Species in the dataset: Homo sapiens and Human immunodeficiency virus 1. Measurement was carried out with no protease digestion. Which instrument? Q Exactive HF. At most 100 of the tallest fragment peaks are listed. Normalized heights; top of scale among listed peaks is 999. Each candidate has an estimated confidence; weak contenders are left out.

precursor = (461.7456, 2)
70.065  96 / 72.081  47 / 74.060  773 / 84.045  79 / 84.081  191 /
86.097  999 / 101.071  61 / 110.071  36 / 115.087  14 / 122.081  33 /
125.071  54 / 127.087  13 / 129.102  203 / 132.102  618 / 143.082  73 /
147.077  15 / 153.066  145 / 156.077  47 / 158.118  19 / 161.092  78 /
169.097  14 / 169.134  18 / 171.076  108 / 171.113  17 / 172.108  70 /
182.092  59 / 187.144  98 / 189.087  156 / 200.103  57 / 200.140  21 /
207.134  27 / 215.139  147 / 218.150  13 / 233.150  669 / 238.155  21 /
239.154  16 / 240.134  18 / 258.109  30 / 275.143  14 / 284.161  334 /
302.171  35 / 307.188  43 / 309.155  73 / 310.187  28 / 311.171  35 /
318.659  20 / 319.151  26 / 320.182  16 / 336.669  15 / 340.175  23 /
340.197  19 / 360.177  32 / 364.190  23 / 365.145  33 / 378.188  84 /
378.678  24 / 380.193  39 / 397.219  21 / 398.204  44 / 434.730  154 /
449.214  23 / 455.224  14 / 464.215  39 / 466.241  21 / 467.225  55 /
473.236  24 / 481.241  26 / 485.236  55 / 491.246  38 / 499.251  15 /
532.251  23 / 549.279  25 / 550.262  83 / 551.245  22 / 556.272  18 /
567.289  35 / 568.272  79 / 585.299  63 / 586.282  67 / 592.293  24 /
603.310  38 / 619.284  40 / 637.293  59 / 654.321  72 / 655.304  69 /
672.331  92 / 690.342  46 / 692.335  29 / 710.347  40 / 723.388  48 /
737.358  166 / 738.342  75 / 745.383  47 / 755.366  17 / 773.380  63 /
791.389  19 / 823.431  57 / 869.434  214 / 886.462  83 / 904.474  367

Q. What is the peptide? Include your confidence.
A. QAKSSTSTL
Confidence: very strong

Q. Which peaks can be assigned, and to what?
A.
74.06,imm(T)
84.05,imm(Q-NH3)
84.08,imm(K-NH3)
86.10,imm(L/I)
101.07,a1
132.10,y1
172.11,a2
182.09,b2-H2O
200.10,b2
215.14,y2-H2O
233.15,y2
302.17,y3-H2O
310.19,b3-H2O
311.17,b3-NH3
320.18,y3
336.67,b7-H2O 2+
397.22,b4-H2O
398.20,b4-NH3
485.24,b5-NH3
585.30,b6-H2O
586.28,b6-NH3
603.31,b6
672.33,b7-H2O
690.34,b7
723.39,y7
773.38,b8-H2O
791.39,b8

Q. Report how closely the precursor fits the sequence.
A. The calculated m/z comes out at 461.7456, for an error of -0.1 ppm.

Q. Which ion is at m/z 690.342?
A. Ion b7 is the peak at m/z 690.342: the first 7 residues (QAKSSTS), charge 1+.

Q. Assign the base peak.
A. The ion at m/z 86.097 is imm(L/I), corresponding to the immonium ion of leucine or isoleucine.